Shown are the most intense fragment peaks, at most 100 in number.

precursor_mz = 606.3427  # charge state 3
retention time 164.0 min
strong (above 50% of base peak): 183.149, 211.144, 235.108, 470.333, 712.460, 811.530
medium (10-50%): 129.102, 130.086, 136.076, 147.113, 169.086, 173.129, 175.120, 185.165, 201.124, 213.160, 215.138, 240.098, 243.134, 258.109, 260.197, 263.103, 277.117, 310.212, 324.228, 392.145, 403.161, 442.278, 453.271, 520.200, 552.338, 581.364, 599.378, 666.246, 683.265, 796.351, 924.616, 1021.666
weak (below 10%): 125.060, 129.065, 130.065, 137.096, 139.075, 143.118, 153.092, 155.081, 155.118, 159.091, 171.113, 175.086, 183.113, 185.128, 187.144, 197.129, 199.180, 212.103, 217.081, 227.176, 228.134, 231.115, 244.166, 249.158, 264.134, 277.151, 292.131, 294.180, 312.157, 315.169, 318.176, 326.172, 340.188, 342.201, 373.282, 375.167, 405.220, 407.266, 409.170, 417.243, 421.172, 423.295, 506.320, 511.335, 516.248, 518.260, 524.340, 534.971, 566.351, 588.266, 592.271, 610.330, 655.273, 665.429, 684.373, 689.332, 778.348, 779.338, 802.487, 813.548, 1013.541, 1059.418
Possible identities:
1. DFEQYLPLVIEPLIK (confidence 0.99)
Chemical formula: C88H137N17O24
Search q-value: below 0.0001
Neutral mass: 1816.006 Da
Residues whose order the peaks leave open: D1-F2
Assigned peaks: 129.10 y1-H2O, 130.09 y1-NH3, 136.08 Imm-Y, 147.11 y1, 183.15 int LP-CO, 185.17 int LV-CO, 187.14 y3^2, 199.18 int LI-CO, 211.14 int LP, 213.16 int LV, 215.14 int IE-CO, 227.18 int LI, 235.11 a2, 240.10 int EQ-H2O, 243.13 int IE, 258.11 int EQ, 260.20 y2, 263.10 b2, 264.13 int QY-CO, 277.12 int FE, 292.13 int QY, 310.21 int PLV, 324.23 int LPL, 340.19 int IEP, 342.20 int VIE, 373.28 y3, 392.15 b3, 403.16 int EQY-H2O, 421.17 int EQY, 423.30 int LPLV, 453.27 int IEPL, 470.33 y4, 511.34 y9^2, 520.20 b4, 552.34 int PLVIE, 581.36 y5-H2O, 599.38 y5, 655.27 a5, 666.25 b5-NH3, 683.27 b5, 712.46 y6, 778.35 b6-H2O, 796.35 b6, 811.53 y7, 924.62 y8, 1021.67 y9

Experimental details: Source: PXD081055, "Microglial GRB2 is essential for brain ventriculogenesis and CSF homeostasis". Derived from Mus musculus. Sample conditions: material: whole brain; genotype: microglia-specific Grb2 knockout (Cx3cr1-Cre Grb2 fl/fl); health: hydrocephalus. Protease: trypsin. The spectra come from Q Exactive Plus, and fragmentation was by HCD.